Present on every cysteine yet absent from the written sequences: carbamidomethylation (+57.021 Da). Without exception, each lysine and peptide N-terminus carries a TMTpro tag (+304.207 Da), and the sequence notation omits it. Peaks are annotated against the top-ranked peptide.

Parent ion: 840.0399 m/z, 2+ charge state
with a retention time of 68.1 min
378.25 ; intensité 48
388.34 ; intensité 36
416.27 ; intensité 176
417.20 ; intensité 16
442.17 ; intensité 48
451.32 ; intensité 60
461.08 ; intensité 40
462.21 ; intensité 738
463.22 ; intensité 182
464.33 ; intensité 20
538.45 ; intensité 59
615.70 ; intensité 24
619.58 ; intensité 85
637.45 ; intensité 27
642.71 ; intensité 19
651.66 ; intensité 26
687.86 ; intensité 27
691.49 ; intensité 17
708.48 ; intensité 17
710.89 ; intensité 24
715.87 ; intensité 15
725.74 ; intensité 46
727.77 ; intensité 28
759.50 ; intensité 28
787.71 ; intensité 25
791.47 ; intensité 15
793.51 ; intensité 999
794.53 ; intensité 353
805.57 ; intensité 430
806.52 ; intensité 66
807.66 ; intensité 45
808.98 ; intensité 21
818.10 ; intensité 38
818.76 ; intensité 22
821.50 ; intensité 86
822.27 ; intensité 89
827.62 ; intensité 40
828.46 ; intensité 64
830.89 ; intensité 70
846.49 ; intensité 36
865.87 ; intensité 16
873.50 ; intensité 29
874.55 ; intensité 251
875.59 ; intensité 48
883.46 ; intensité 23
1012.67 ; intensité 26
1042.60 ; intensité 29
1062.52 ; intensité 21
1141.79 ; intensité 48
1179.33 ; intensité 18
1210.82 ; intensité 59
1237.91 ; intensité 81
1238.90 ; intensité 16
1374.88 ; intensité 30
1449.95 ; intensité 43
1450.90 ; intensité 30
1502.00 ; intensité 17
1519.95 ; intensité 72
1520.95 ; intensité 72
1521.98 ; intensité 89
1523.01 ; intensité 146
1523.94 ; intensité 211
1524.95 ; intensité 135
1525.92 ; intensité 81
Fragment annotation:
451.32	y1 +K
538.45	y2 +S
637.45	y3 +V
708.48	y4 +A
805.57	y5 +P
1237.91	y6 +K
619.58	y6++
442.17	b1 +H
874.55	b2 +K
1042.60	b4 +PA
1141.79	b5 +V
691.49	y4-NH3
1210.82	b6-H2O
806.52	y5 13C
875.59	b2 13C
1238.90	y6 13C
Proposed peptides:
1. HKPAVSK (confidence 99%)
Modified residues: only the fixed ones
Chemical formula: C58[13C]21H134N14[15N]6O18
Theoretical neutral mass: 1678.0712 Da
Error: -3.5 ppm
Backbone bonds with an ion: 6 of 6
Protein: Synaptotagmin-like protein 4 (SYTL4, Q96C24)
Taxon: Homo sapiens

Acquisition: The sample comes from Homo sapiens. The sample: strain: HEK293A; material: cells; extract: streptavidin pulldown of biotinylated proteins; multiplexed conditions: Galphaq(Q209L)-TurboID, Galphaq(wild type)-TurboID, TurboID-CaaX control. Protease used: trypsin. How were the spectra acquired? On Orbitrap Fusion, using CID. Fragment masses are of low resolution, good to about 0.5 m/z.